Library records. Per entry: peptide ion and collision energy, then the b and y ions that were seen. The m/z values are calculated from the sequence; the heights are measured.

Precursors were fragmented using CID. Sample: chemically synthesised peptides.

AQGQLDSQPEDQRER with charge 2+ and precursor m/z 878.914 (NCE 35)
257.124	3	b3+
304.162	38	y2+
385.183	32	b4+
460.263	17	y3+
465.225	117	y7++
498.267	47	b5+
529.255	70	y8++
572.771	879	y9++
588.321	999	y4+
613.294	232	b6+
630.284	52	y10++
700.326	49	b7+
703.348	131	y5+
727.337	8	b13++
779.366	108	y13++
791.858	6	b14++
828.385	235	b8+
832.391	9	y6+
843.396	29	y14++
925.437	8	b9+
929.444	146	y7+
1054.480	39	b10+
1057.502	16	y8+
1144.534	512	y9+
1169.507	378	b11+
1259.561	15	y10+
1297.566	3	b12+
1372.645	4	y11+
1453.667	26	b13+
1557.725	1	y13+
1582.709	100	b14+

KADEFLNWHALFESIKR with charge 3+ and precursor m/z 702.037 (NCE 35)
200.139	5	b2+
252.169	4	y4++
296.142	7	b5++
303.214	19	y2+
315.166	39	b3+
390.224	19	y6++
416.298	23	y3+
444.209	24	b4+
482.285	39	y8++
503.330	129	y4+
550.814	116	y9++
571.275	212	b9++
591.277	44	b5+
606.793	289	b10++
632.373	170	y5+
643.854	131	y10++
663.336	238	b11++
704.361	9	b6+
736.870	111	b12++
757.417	145	y12++
779.441	365	y6+
801.391	152	b13++
818.404	56	b7+
830.952	311	y13++
844.907	58	b14++
892.525	491	y7+
895.473	280	y14++
901.449	70	b15++
952.986	640	y15++
963.562	454	y8+
965.497	125	b16++
988.505	999	y16++
1004.484	125	b8+
1100.621	84	y9+
1141.542	24	b9+
1212.580	12	b10+
1286.700	20	y10+
1325.664	3	b11+
1400.743	15	y11+
1472.732	2	b12+
1513.827	1	y12+
1601.775	2	b13+
1660.896	1	y13+
1688.807	1	b14+
1801.891	5	b15+

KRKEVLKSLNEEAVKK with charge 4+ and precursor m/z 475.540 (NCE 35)
138.108	2	y2++
143.105	8	b2++
147.113	69	y1+
187.642	5	y3++
207.153	7	b3++
214.475	11	b5+++
223.160	69	y4++
271.674	34	b4++
275.208	61	y2+
285.203	15	b2+
287.682	62	y5++
310.847	8	y8+++
321.208	65	b5++
323.878	4	b8+++
339.857	18	y9+++
352.203	59	y6++
361.573	48	b9+++
374.276	172	y3+
377.750	108	b6++
382.556	37	y10+++
399.587	38	b10+++
409.224	65	y7++
413.298	56	b3+
420.250	41	y11+++
441.798	71	b7++
442.602	230	b11+++
445.313	530	y4+
453.273	158	y12+++
465.766	25	y8++
485.314	174	b8++
485.616	174	b12+++
496.287	22	y13+++
509.282	276	y9++
509.295	276	b13+++
538.986	73	y14+++
541.856	155	b9++
542.318	238	b14+++
542.341	238	b4+
573.330	155	y10++
574.356	264	y5+
585.016	197	b15+++
591.019	791	y15+++
598.877	289	b10++
629.872	104	y11++
641.409	43	b5+
663.399	447	b11++
679.406	74	y12++
703.398	96	y6+
727.920	171	b12++
754.493	122	b6+
763.438	318	b13++
807.975	4	y14++
812.973	999	b14++
817.441	30	y7+
882.588	7	b7+
1017.557	9	y9+
1145.652	1	y10+

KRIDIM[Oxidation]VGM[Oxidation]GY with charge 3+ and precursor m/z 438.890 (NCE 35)
143.105	9	b2++
182.081	107	y1+
239.103	96	y2+
257.161	6	b4++
285.203	2	b2+
313.703	2	b5++
386.138	5	y3+
387.221	9	b6++
398.287	2	b3+
436.755	1	b7++
443.159	1	y4+
465.266	16	b8++
513.314	6	b4+
538.783	281	b9++
542.228	8	y5+
567.294	999	b10++
593.783	3	y10++
626.398	2	b5+
689.263	2	y6+
773.434	1	b6+
802.347	1	y7+
872.502	1	b7+
929.524	2	b8+

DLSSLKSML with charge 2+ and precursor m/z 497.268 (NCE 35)
229.118	555	b2+
263.142	17	y2+
296.180	7	y5++
316.150	81	b3+
350.174	56	y3+
366.200	150	b7++
383.212	148	y7++
403.182	27	b4+
431.721	208	b8++
439.754	69	y8++
478.269	117	y4+
516.266	36	b5+
591.353	51	y5+
644.361	24	b6+
678.385	132	y6+
731.393	39	b7+
765.417	999	y7+
862.434	284	b8+
878.502	2	y8+

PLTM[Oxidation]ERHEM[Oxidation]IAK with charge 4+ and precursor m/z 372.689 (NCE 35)
147.113	83	y1+
166.121	2	y3++
211.144	76	b2+
218.150	106	y2+
239.638	4	y4++
294.481	73	b7+++
300.829	153	y7+++
304.160	67	y5++
312.192	13	b3+
331.234	105	y3+
337.496	128	b8+++
372.689	2	y6++
424.202	91	b10+++
426.537	682	y10+++
441.219	298	b7++
447.881	96	b11+++
450.740	22	y7++
459.227	40	b4+
464.232	999	y11+++
478.269	50	y4+
505.740	79	b8++
515.261	69	y8++
579.258	171	b9++
588.779	73	y9++
607.312	64	y5+
635.800	57	b10++
639.302	85	y10++
671.318	13	b11++
744.371	14	y6+
881.430	1	b7+
900.472	1	y7+

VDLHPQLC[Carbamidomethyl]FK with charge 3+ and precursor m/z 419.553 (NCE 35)
147.113	7	y1+
215.103	243	b2+
233.126	13	b4++
281.653	2	b5++
284.152	2	y4++
294.181	12	y2+
328.187	2	b3+
345.682	13	b6++
348.181	4	y5++
396.707	639	y6++
402.224	7	b7++
454.212	18	y3+
465.237	242	y7++
465.246	242	b4+
482.239	4	b8++
521.779	999	y8++
562.298	9	b5+
567.296	28	y4+
690.357	1	b6+
695.354	6	y5+
792.407	161	y6+
803.441	1	b7+
929.466	3	y7+
963.472	3	b8+

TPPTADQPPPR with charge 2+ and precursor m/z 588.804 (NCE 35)
175.119	7	y1+
199.108	100	b2+
272.172	16	y2+
296.160	23	b3+
369.224	85	y3+
397.208	21	b4+
441.227	2	y8++
466.277	462	y4+
468.245	56	b5+
489.754	999	y9++
538.280	601	y10++
583.272	39	b6+
594.336	62	y5+
709.363	128	y6+
711.331	208	b7+
780.400	98	y7+
808.384	48	b8+
881.448	84	y8+
905.436	6	b9+
978.500	926	y9+
1002.489	2	b10+
1075.553	2	y10+